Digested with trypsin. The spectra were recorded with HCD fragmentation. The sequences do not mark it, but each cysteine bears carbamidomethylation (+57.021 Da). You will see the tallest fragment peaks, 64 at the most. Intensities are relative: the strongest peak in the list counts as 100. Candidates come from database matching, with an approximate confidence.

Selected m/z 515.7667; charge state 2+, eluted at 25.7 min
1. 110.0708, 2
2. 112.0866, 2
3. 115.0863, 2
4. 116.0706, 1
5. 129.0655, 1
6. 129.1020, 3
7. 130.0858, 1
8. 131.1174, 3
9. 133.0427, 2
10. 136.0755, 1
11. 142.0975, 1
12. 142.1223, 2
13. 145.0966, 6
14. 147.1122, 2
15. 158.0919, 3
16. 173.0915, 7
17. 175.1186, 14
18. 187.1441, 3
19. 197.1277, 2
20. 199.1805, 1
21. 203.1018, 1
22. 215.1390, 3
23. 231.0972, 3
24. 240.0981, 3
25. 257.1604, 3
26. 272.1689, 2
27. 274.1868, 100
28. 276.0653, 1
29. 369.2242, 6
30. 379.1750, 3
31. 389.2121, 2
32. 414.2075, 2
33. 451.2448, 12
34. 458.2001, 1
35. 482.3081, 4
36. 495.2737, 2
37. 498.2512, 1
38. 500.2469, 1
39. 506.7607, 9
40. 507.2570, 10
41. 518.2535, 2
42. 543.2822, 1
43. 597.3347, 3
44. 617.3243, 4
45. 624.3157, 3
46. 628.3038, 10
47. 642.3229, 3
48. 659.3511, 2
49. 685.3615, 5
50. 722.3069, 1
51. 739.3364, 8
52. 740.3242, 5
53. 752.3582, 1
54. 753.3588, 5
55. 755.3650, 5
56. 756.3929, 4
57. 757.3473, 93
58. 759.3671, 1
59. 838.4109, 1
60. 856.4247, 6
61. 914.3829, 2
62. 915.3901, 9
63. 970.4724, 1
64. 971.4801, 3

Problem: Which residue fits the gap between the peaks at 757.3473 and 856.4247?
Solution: The interval measures 99.0774 and matches valine (V), residue mass 99.0684.

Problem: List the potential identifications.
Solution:
#1 EQRVEDVR: 99%

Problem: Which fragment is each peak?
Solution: 112.0866 is imm(R-NH3); 158.0919 is y1-NH3; 175.1186 is y1; 240.0981 is b2-H2O; 257.1604 is y2-NH3; 274.1868 is y2; 379.1750 is b6(2+); 389.2121 is y3; 414.2075 is b3; 451.2448 is y7(2+); 495.2737 is b4-H2O; 500.2469 is y4-H2O; 506.7607 is precursor-H2O(2+); 507.2570 is precursor-NH3(2+); 518.2535 is y4; 617.3243 is y5; 624.3157 is b5-H2O; 642.3229 is b5; 739.3364 is b6-H2O; 740.3242 is b6-NH3; 756.3929 is y6-NH3; 757.3473 is b6; 838.4109 is b7-H2O; 856.4247 is b7